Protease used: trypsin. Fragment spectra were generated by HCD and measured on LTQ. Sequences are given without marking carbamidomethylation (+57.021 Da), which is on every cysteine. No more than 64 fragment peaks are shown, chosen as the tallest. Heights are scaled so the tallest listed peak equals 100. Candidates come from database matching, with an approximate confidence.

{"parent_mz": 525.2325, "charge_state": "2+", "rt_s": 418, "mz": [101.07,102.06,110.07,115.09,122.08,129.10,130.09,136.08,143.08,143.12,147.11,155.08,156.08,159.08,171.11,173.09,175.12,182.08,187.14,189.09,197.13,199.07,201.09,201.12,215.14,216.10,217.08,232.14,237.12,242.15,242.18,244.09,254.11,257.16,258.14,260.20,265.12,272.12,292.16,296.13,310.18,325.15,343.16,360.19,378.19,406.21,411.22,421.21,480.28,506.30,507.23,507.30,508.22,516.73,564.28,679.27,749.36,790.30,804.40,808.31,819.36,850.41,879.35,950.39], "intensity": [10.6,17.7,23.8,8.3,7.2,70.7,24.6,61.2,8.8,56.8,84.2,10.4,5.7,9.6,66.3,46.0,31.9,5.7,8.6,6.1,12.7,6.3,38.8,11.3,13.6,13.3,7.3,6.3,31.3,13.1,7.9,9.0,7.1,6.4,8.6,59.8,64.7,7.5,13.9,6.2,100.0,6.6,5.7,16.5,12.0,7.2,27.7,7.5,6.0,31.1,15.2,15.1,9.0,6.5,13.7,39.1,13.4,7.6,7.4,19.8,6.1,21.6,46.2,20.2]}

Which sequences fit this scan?
VAAEGDECAK, secure, 99%

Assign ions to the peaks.
147.11: y1+, 507.23: y4+, 679.27: y6+, 808.31: y7+, 879.35: y8+, 950.39: y9+, 171.11: b2+, 242.15: b3+, 129.10: y1-H2O+, 130.09: y1-NH3+, 201.12: y2-NH3+, 790.30: y7-H2O+, 143.12: a2+, 254.11: int AAE-H2O, 272.12: int AAE, 102.06: E immonium

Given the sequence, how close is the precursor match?
The m/z should be 525.2320 in theory, so the error is +0.9 ppm.